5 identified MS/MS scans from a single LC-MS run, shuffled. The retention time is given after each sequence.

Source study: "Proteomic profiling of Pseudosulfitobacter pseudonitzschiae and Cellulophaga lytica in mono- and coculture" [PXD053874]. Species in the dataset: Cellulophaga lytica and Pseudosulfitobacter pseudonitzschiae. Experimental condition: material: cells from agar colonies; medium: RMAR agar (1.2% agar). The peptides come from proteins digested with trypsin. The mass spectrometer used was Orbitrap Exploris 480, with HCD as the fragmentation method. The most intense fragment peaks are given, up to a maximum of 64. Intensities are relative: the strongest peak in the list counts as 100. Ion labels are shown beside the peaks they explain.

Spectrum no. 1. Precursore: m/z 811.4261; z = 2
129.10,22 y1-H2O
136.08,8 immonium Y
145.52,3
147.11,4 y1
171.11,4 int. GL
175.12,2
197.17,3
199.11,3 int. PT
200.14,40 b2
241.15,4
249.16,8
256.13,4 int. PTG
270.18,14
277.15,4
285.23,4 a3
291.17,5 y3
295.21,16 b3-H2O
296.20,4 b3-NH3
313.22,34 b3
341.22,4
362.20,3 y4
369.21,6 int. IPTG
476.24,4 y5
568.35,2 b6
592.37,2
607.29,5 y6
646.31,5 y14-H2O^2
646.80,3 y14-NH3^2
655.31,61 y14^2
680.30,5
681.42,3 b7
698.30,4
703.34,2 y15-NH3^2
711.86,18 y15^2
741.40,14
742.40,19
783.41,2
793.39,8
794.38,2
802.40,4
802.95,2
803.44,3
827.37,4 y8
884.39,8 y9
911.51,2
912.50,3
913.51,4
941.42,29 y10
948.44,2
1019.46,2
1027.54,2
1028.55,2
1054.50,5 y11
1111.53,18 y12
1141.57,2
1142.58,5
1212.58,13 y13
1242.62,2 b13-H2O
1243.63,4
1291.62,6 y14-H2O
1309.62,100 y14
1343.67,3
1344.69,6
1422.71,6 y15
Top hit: AKIPTGLGGGYMNAGSK, near certain
Retention time: 23.0 min

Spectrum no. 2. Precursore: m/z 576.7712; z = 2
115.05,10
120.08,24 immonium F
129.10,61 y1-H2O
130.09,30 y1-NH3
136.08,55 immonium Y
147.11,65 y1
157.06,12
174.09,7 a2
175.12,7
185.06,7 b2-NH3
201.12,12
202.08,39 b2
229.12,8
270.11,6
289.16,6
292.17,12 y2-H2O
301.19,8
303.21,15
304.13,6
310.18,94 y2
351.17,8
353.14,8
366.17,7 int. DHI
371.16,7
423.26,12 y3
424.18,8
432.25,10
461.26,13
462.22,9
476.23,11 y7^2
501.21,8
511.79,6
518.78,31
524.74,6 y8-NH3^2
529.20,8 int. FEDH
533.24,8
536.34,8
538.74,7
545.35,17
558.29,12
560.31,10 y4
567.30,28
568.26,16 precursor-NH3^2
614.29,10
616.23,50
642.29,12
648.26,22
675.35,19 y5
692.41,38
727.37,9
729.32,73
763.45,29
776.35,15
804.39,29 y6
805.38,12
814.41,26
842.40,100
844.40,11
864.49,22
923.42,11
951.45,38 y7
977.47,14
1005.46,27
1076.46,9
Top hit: SNFEDHIYK, near certain
Retention time: 17.2 min

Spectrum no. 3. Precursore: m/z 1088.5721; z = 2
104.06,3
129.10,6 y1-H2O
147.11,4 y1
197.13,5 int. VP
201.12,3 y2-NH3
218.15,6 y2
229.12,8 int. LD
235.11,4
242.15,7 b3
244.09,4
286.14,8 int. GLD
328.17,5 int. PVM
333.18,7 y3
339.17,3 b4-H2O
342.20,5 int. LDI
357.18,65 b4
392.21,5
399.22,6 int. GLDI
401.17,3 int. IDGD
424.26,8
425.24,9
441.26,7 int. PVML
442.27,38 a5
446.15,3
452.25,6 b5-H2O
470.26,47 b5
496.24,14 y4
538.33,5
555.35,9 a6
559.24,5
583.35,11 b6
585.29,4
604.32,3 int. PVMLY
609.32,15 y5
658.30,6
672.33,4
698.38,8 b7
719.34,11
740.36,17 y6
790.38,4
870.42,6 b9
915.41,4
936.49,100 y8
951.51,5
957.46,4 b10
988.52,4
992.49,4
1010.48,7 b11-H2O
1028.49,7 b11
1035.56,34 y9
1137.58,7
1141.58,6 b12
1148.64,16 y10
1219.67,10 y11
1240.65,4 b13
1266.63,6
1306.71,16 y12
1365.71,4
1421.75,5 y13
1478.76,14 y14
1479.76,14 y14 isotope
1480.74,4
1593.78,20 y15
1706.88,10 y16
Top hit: AGLDIIDGDSAIVPVMLYDAK, near certain
Retention time: 48.1 min

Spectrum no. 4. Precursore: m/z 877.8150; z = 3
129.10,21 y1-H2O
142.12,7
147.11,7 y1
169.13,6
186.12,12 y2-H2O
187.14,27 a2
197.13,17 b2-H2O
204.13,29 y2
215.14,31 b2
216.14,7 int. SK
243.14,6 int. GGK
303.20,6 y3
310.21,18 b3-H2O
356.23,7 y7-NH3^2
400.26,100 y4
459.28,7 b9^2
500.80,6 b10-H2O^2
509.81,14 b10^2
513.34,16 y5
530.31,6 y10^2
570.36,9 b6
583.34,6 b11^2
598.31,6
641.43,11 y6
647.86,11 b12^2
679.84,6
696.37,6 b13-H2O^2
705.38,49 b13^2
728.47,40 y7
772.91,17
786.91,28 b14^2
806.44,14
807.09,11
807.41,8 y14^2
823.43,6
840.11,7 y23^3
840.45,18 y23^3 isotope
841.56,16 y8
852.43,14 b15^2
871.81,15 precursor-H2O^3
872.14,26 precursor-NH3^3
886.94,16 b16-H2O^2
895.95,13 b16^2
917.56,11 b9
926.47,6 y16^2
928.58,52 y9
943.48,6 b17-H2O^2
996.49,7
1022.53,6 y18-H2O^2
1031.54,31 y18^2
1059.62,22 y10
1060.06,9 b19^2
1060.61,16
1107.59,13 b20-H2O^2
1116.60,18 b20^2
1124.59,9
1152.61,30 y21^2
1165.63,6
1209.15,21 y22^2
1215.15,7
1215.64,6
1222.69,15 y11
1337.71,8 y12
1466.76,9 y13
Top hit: LTLGGKPLHTFEDYMSISKLPVGK, near certain
Retention time: 35.5 min

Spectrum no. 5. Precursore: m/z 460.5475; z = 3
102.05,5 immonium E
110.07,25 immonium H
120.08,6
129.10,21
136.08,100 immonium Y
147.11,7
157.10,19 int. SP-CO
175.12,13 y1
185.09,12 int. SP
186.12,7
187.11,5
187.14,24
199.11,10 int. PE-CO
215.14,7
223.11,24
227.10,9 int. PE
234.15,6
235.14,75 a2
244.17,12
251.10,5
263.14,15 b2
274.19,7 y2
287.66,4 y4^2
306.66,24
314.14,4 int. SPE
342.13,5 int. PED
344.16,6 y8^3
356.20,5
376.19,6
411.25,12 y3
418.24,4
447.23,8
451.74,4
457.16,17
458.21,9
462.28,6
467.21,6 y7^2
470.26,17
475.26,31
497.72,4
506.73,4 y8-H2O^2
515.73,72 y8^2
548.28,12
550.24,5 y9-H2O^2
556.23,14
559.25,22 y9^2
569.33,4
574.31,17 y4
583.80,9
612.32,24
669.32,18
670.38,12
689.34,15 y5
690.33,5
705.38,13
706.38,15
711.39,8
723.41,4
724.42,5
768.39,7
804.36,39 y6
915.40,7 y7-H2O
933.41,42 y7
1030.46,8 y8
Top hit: YVSPEDDYHVR, near certain
Retention time: 16.8 min